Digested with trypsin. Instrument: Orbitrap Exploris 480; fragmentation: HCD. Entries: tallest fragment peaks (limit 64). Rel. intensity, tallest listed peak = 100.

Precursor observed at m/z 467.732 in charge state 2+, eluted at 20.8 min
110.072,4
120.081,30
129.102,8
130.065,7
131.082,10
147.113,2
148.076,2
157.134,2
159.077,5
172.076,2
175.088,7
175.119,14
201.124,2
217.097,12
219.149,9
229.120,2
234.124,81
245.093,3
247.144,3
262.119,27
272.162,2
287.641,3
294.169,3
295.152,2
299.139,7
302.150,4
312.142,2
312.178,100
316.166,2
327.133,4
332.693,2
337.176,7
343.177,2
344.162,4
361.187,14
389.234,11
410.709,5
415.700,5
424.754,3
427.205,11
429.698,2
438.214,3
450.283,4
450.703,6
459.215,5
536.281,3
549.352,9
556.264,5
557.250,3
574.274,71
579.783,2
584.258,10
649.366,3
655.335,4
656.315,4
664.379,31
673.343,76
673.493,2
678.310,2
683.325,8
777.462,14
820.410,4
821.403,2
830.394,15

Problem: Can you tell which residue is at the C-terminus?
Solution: Arginine, written R.

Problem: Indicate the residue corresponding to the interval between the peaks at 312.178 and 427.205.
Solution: Gap 115.027: aspartate (D), residue mass 115.027.

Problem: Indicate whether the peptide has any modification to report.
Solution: No, nothing to report.

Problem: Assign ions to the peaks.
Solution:
175.12,y1 +R
312.18,y2 +H
427.21,y3 +D
574.27,y4 +F
287.64,y4++
673.34,y5 +V
337.18,y5++
820.41,y6 +F
410.71,y6++
262.12,b2 +NF
361.19,b3 +V
294.17,y2-H2O
295.15,y2-NH3
556.26,y4-H2O
557.25,y4-NH3
655.34,y5-H2O
656.32,y5-NH3
245.09,b2-NH3
343.18,b3-H2O
344.16,b3-NH3
234.12,a2
459.22,precursor-NH3++
219.15,FV-CO internal
247.14,FV internal
110.07,imm(H)
120.08,imm(F)

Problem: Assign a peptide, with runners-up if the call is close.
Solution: NFVFDHR
Estimated probability: 0.99
Apparently also in the isolation window: SAIDVFRK (2+), giving y1 147.11, b2 159.08, b3 272.16, y3 450.28, y4 549.35, y5 664.38, y6 777.46